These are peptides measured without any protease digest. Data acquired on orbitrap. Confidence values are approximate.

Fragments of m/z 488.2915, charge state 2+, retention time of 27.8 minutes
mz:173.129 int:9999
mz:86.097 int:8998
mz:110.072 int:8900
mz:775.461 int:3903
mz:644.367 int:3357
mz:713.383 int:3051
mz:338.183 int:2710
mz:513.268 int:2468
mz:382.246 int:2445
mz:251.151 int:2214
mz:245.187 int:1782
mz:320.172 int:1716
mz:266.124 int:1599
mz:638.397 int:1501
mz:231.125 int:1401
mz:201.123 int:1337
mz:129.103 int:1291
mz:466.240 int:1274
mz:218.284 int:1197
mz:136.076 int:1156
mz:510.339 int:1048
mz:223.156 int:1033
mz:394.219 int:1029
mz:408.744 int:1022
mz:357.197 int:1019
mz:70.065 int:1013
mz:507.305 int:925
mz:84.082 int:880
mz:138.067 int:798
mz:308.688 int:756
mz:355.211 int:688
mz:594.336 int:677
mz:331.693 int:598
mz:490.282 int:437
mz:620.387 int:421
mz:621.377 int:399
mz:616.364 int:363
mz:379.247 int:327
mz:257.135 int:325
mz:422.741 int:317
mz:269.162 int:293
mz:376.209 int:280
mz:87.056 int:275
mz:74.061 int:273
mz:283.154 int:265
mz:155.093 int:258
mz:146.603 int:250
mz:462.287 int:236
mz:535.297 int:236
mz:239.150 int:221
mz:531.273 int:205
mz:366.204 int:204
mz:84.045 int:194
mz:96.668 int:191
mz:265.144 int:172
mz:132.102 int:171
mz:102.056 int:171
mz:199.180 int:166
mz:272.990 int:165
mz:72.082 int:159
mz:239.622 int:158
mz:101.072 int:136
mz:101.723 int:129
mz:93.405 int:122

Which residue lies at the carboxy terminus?
Residue: leucine or isoleucine (L/I).

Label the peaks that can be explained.
Imm-Q-NH3 (84.045) | Imm-K-NH3 (84.082) | Imm-L/I (86.097) | Imm-Q (101.072) | Imm-H (110.072) | y1+ (132.102) | a2+ (173.129) | b2+ (201.123) | int. LH-CO (223.156) | y2+ (245.187) | int. LH (251.151) | int. HQ (266.124) | b3-H2O+ (320.172) | b3+ (338.183) | b6-H2O++ (357.197) | b6++ (366.204) | int. KHL (379.247) | y3+ (382.246) | int. HQK (394.219) | b7++ (422.741) | b4+ (466.240) | int. LHQK (507.305) | y4+ (510.339) | b5+ (594.336) | y5-NH3+ (621.377) | y5+ (638.397) | b6-H2O+ (713.383) | y6+ (775.461)

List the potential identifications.
SLHQKHLL
Confidence: 99%

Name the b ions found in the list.
b2, b3, b4, b5, b6 and b7.